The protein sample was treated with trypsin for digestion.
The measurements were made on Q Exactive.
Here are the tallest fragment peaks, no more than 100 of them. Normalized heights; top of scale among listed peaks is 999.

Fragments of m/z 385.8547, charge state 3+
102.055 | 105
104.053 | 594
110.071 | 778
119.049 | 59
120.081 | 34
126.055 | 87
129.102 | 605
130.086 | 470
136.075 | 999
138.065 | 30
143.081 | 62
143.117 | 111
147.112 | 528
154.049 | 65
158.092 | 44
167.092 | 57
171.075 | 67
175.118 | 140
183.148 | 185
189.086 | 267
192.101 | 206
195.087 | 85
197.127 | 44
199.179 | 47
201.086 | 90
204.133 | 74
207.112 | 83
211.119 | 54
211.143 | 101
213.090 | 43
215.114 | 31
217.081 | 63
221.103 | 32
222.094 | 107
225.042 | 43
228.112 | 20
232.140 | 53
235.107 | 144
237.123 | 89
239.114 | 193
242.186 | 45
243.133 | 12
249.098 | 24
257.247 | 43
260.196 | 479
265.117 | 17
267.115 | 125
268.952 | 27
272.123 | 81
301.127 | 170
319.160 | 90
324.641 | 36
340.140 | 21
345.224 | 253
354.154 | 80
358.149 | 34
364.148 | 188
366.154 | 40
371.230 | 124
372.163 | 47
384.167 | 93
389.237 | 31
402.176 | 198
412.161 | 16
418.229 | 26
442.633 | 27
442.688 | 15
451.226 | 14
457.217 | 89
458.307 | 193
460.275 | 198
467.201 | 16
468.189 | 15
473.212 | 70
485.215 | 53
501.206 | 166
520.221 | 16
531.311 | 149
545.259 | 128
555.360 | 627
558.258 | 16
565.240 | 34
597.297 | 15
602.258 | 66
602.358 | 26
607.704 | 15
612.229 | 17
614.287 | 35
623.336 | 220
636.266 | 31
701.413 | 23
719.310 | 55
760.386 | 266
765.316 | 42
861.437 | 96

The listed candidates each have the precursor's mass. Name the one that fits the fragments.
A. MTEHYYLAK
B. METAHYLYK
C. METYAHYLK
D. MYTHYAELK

Choice D, MYTHYAELK. Matched b and y ions per candidate: 1 for A, 1 for B, 2 for C and 9 for D.

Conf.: 99%
Fragment ions: 102.055 [Imm-E]; 104.053 [Imm-M]; 110.071 [Imm-H]; 129.102 [y1-H2O]; 130.086 [y1-NH3]; 136.075 [Imm-Y]; 147.112 [y1]; 201.086 [internal AE]; 207.112 [internal YA-CO]; 211.119 [internal TH-CO]; 221.103 [internal TH-H2O]; 235.107 [internal YA]; 237.123 [internal YT-CO]; 239.114 [internal TH]; 242.186 [y2-H2O]; 243.133 [internal EL]; 260.196 [y2]; 265.117 [internal YT]; 267.115 [b4^2+]; 301.127 [internal HY]; 364.148 [internal YAE]; 371.230 [y3-H2O]; 372.163 [internal HYA]; 384.167 [b6^2+]; 389.237 [y3]; 402.176 [internal YTH]; 460.275 [y4]; 473.212 [internal THYA]; 501.206 [internal HYAE]; 565.240 [internal YTHY]; 623.336 [y5]; 760.386 [y6]; 861.437 [y7]